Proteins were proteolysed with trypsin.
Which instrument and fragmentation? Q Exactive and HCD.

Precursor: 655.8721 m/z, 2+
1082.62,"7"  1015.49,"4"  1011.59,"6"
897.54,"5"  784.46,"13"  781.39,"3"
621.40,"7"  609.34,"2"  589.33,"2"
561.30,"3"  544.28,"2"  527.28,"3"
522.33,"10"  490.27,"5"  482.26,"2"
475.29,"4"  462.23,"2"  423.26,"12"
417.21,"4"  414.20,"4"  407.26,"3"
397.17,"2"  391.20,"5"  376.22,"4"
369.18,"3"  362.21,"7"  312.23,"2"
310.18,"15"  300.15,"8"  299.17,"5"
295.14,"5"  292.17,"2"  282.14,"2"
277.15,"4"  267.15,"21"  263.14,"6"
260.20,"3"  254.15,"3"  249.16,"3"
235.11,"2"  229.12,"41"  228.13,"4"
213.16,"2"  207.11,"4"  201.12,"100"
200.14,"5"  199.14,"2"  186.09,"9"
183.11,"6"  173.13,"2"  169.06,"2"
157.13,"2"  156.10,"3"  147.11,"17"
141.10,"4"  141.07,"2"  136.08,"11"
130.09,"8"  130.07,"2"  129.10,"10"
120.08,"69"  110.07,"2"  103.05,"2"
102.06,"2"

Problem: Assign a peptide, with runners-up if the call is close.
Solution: DLANLYVVLYK (99%)

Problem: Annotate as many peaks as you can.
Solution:
y1: 147.11
y2: 310.18
y3: 423.26
y4: 522.33
y5: 621.40
y6: 784.46
y7: 897.54
y8: 1011.59
y9: 1082.62
b2: 229.12
b3: 300.15
b4: 414.20
b5: 527.28
y1-18: 129.10
y1-17: 130.09
y2-18: 292.17
b3-18: 282.14
b4-17: 397.17
a2: 201.12
int AN: 186.09
int VV: 199.14
int NL-28: 200.14
int VL: 213.16
int NL: 228.13
int LY-28: 249.16
int YV: 263.14
int LY: 277.15
int LAN: 299.17
int VVL: 312.23
int YVV: 362.21
int LYV: 376.22
int NLY: 391.20
int ANLY: 462.23
int LYVV: 475.29
int NLYV: 490.27
Imm-Y: 136.08

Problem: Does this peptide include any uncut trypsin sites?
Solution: None present.